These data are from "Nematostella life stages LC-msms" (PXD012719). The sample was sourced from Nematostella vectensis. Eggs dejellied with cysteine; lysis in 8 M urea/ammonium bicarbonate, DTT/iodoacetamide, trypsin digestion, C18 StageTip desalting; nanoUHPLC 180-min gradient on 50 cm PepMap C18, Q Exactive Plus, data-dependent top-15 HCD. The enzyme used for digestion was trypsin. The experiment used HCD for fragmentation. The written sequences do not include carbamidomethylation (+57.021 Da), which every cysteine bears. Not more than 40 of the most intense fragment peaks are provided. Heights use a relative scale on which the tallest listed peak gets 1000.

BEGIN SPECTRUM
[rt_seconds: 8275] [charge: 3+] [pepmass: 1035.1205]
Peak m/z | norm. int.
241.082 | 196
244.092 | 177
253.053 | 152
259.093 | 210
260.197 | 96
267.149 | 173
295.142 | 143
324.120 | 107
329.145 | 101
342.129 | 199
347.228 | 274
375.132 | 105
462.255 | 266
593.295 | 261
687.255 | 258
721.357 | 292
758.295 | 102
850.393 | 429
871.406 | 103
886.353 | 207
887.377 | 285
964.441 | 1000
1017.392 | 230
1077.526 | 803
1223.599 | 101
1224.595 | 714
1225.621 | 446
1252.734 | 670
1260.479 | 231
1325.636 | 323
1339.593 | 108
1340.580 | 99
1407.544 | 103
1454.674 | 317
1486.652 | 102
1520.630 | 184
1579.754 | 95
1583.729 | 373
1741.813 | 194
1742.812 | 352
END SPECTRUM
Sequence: AQEENDAQMQDFIEETFLNEQMDSIK
Estimated probability: 0.99
Other possibilities: none in contention
Mods: none; Chemical formula: C130H199N33O51S2; Calculated monoisotopic mass: 3102.3434 Da; Intensity explained: 69%; Bonds covered: 19 of 25; Observed mass: 3102.340 Da; Order not fixed by the main ion series: A1-E3, E4-D6, Q10-D11, I25-K26
Annotated peaks: y2 = 260.197, y3 = 347.228, y4 = 462.255, y5 = 593.295, y6 = 721.357, y7 = 850.393, y8 = 964.441, y9 = 1077.526, y10 = 1224.595, y11 = 1325.636, y12 = 1454.674, y13 = 1583.729, b3 = 329.145, b6 = 687.255, b7 = 758.295, b8 = 886.353, b9 = 1017.392, b11 = 1260.479, b12 = 1407.544, b13 = 1520.630, EE-H2O internal = 241.082, EN internal = 244.092, EE internal = 259.093, MQD internal = 375.132